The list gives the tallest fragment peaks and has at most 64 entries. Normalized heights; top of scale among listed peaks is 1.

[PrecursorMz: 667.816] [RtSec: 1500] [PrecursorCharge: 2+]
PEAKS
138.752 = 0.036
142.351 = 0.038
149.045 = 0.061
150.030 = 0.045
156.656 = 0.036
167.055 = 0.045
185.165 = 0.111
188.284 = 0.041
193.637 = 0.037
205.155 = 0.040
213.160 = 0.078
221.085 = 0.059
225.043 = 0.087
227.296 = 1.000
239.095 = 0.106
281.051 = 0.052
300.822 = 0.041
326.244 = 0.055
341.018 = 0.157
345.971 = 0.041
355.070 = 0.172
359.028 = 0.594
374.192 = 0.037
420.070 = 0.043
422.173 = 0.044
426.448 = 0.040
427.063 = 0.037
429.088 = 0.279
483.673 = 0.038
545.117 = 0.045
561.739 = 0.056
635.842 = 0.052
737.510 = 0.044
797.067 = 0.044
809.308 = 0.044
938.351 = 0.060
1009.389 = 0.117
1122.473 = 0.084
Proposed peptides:
1. LVQDQSDELC[Carbamidomethyl]K 60%
Measured neutral mass: 1333.617 Da
Marked peaks:
185.165	a2
1122.473	y9
213.160	b2
561.739	y9^2

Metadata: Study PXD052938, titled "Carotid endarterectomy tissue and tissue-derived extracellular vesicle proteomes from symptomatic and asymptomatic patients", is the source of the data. Sample species: Homo sapiens. The proteins were cleaved with trypsin. Data were collected with HCD fragmentation on Orbitrap Exploris 480.